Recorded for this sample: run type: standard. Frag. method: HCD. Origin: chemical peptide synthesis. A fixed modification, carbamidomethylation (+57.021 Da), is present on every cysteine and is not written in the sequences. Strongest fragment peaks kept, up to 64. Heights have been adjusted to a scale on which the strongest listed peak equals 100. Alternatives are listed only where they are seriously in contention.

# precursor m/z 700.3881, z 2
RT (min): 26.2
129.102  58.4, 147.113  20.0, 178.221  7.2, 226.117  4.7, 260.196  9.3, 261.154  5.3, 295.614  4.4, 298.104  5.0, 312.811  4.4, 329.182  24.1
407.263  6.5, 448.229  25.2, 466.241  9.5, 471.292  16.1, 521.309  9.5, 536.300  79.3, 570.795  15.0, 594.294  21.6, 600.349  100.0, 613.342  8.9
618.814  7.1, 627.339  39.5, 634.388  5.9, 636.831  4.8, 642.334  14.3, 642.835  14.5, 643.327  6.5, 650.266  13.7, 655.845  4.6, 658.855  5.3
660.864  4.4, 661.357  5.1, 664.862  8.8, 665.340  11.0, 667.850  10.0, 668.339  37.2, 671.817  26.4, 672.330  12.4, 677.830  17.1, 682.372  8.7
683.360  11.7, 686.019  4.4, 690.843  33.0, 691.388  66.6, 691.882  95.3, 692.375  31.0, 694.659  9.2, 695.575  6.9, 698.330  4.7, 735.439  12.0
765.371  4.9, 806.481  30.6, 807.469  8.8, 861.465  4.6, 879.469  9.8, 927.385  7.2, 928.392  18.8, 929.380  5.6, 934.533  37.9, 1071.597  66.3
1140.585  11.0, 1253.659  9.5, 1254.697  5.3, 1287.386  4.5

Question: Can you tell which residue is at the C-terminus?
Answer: Residue: lysine (K).

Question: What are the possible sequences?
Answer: AEKHQATINFLK
Conf.: 99%

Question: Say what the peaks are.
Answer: y10(2+) (600.349), precursor-17(2+) (691.882), y9(2+) (536.300), precursor-18(2+) (691.388), y9 (1071.597), y1-18 (129.102), b11(2+) (627.339), y8 (934.533), y7 (806.481), b4-18 (448.229), b3 (329.182), b5 (594.294), y1 (147.113), b10(2+) (570.795), y6 (735.439), b10 (1140.585), b6 (665.340), b8 (879.469), b4 (466.241), b11 (1253.659), y4 (521.309), y2 (260.196), y11(2+) (664.862), b11-17(2+) (618.814), y3 (407.263), y5 (634.388), b8-18 (861.465)

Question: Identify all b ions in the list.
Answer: b3, b4, b5, b6, b8, b10 and b11.

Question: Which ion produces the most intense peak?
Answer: The signal at m/z 600.349 corresponds to y10(2+), namely the last 10 residues (KHQATINFLK), charge 2+.

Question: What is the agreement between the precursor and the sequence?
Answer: The theoretical m/z is 700.3883, which gives an error of -0.2 ppm.